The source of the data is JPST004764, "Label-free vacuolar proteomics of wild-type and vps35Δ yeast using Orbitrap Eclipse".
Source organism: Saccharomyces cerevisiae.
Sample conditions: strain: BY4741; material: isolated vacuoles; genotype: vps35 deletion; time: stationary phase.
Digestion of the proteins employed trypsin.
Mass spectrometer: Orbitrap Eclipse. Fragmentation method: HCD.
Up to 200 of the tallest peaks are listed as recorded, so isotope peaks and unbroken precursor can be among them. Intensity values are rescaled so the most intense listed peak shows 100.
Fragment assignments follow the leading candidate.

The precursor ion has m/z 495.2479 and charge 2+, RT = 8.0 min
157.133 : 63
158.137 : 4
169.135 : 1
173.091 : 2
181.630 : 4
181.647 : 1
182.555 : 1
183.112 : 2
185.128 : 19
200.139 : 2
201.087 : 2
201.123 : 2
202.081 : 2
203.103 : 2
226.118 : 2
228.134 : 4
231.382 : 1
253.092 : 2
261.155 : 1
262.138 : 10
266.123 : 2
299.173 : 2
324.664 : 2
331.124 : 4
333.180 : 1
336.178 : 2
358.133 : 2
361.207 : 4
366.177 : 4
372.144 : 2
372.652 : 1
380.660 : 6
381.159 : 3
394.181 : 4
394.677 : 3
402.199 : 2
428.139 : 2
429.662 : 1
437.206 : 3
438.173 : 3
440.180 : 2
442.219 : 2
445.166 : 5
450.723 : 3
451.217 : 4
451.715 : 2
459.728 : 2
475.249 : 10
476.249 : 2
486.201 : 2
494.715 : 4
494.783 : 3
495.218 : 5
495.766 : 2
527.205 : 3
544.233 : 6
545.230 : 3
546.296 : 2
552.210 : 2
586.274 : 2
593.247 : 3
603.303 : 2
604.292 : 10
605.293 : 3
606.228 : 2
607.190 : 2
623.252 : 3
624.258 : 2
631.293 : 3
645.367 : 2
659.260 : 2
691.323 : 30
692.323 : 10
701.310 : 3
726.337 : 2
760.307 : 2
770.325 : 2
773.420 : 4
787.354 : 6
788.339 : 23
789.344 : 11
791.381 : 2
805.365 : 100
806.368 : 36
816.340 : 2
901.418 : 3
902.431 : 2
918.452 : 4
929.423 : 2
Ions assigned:
157.13: a2
158.14: a2 isotope
185.13: b2
200.14: int(LN-28)
202.08: int(NS)
228.13: int(LN)
262.14: y2
299.17: b3
331.12: int(NSE)
361.21: y3
394.18: y7-18(2+)
394.68: y7-17(2+)
445.17: int(NSEN)
450.72: y8-18(2+)
451.22: y8-17(2+)
451.72: y8-17(2+) isotope
459.73: y8(2+)
475.25: y4
476.25: y4 isotope
604.29: y5
605.29: y5 isotope
691.32: y6
692.32: y6 isotope
787.35: y7-18
788.34: y7-17
789.34: y7-17 isotope
805.37: y7
806.37: y7 isotope
901.42: y8-17
918.45: y8
Top candidate: ALNSENVDK
ID confidence: 99%
PTMs: none | Elemental formula: C40H68N12O17 | Mass error: -1.3 ppm | Explained intensity: 73% | Bond coverage: 7 of 8 | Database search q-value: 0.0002 | Protein: GTP-binding protein YPT31/YPT8 (YPT31, P38555) | Residues: 157-165 | Precursor neutral mass: 988.481 Da | Residues whose order the peaks leave open: D8-K9